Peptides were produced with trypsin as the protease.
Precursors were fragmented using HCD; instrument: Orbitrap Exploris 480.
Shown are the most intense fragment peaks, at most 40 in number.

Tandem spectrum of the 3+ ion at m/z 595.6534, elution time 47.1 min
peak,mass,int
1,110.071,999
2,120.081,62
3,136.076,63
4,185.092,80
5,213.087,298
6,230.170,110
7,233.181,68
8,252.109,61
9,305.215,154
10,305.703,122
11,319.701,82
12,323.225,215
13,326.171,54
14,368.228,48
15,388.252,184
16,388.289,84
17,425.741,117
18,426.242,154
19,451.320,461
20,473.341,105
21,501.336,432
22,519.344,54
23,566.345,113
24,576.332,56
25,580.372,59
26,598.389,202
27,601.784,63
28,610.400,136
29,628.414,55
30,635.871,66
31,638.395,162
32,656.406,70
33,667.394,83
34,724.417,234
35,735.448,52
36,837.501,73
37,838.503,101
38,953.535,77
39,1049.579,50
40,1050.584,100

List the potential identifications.
[+304.2071]-T[+79.9663]LHPDLGTDK[+304.2071]
How sure: 0.99
Runners-up: none close

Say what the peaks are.
imm(H) = 110.07, int. PD-CO = 185.09, int. PD = 213.09, whole tag = 305.22, b3-H3PO4^2 = 319.70, int. PDL = 326.17, b4-H3PO4^2 = 368.23, b5-H3PO4^2 = 425.74, y1 = 451.32, b2-H3PO4 = 501.34, y2 = 566.35, b3-H3PO4 = 638.40, y3 = 667.39, y4 = 724.42, b4-H3PO4 = 735.45, y5 = 837.50, y7 = 1049.58

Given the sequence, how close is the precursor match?
Theoretical m/z = 595.6528, thus error = +1.0 ppm.

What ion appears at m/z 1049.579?
Peak at m/z 1049.579, assigned y7: the last 7 residues (PDLGTDK), charge 1+.

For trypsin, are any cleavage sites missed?
There are none.